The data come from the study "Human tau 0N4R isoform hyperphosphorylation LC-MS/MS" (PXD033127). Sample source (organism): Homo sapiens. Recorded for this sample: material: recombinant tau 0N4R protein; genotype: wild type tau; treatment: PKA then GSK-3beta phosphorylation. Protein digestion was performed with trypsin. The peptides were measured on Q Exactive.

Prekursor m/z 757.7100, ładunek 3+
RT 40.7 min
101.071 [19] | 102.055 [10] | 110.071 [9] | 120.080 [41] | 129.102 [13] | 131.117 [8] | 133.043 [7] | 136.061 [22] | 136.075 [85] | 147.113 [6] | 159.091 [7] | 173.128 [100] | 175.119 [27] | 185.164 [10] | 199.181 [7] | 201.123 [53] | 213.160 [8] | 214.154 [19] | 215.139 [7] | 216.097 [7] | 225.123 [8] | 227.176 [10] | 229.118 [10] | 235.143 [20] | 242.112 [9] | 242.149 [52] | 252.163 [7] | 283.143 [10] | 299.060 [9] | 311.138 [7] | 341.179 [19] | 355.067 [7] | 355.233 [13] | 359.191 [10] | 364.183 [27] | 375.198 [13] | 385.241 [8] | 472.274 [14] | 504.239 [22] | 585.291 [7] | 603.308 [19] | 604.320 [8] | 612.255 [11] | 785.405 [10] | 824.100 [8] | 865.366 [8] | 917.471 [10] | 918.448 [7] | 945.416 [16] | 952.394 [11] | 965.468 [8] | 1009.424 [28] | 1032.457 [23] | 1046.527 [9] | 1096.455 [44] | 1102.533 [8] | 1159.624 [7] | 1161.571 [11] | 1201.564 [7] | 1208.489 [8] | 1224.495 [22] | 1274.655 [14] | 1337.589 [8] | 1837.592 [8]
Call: SIYVSATVILQSGSDM[Oxidation]VEAER
How sure: high
Theoretical neutral mass: 2270.1100 Da; Precursor mass error: -0.8 ppm; Backbone bonds with an ion: 12 of 20; Protein match: Complement C3 (C3, Q2UVX4); Position in protein: 322-342; Protein's organism: Bos taurus; Residues the ladder does not order: S1-I2, V4-I9, D15-M16, A19-E20
Ion assignments: 101.071 [immonium Q], 102.055 [immonium E], 136.075 [immonium Y], 173.128 [a(2)], 175.119 [y(1)], 185.164 [int VI-CO], 199.181 [int IL-CO], 201.123 [b(2)], 213.160 [int VI], 214.154 [int LQ-CO], 216.097 [int QS], 227.176 [int IL], 229.118 [int VE], 242.149 [int LQ], 355.233 [int ILQ], 359.191 [int VSAT], 364.183 [b(3)], 375.198 [y(3)], 385.241 [int ATVI], 504.239 [y(4)], 585.291 [y(5)-H2O], 603.308 [y(5)], 865.366 [y(7)], 952.394 [y(8)], 1009.424 [y(9)], 1032.457 [y(10)-CH4SO], 1096.455 [y(10)], 1224.495 [y(11)], 1337.589 [y(12)]